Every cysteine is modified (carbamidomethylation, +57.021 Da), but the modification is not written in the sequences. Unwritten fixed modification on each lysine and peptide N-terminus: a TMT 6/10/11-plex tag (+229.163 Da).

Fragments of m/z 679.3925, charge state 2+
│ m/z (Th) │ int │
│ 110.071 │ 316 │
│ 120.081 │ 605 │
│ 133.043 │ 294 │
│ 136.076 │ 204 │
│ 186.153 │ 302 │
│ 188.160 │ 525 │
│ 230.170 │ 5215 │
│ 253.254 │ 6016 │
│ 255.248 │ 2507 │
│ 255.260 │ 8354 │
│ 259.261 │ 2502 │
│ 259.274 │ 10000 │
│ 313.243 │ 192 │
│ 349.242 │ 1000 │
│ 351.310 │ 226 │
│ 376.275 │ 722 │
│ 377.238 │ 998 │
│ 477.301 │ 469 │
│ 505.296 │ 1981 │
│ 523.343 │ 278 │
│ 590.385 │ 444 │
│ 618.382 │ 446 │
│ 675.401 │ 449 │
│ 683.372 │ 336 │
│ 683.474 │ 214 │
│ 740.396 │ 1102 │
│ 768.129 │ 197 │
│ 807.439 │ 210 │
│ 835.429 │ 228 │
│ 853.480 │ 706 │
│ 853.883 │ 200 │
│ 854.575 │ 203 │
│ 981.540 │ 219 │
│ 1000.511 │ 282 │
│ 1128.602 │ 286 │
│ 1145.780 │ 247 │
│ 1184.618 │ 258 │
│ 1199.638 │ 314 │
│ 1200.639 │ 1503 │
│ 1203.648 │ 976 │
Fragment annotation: 376.275 -> y1, 523.343 -> y2, 683.372 -> y3, 740.396 -> y4, 853.480 -> y5, 981.540 -> y6, 377.238 -> b1, 505.296 -> b2, 618.382 -> b3, 675.401 -> b4, 835.429 -> b5, 349.242 -> a1, 477.301 -> a2, 590.385 -> a3, 807.439 -> a5, 120.081 -> imm F, 133.043 -> imm C(cam), 230.170 -> whole tag
Assignment: FQLGCFK, probability 0.99
Modifications: only the fixed ones; Chemical formula: C58[13C]8H102N12[15N]2O14S; Backbone bonds with an ion: 6 of 6; Precursor neutral mass: 1356.770 Da; Order not fixed by the main ion series: none

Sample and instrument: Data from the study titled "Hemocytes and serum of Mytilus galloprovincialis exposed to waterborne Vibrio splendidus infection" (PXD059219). The sample under study is from Mytilus galloprovincialis. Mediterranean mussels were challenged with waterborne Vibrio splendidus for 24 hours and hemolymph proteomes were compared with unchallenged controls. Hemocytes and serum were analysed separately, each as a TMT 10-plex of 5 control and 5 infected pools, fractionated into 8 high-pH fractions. Sample details: run type: fraction series; material: hemocytes; tmt mix: 5 control and 5 Vibrio splendidus infected pools; fraction: high pH fraction 8. Cleaved with trypsin. Note that the instrument was LTQ Orbitrap Elite.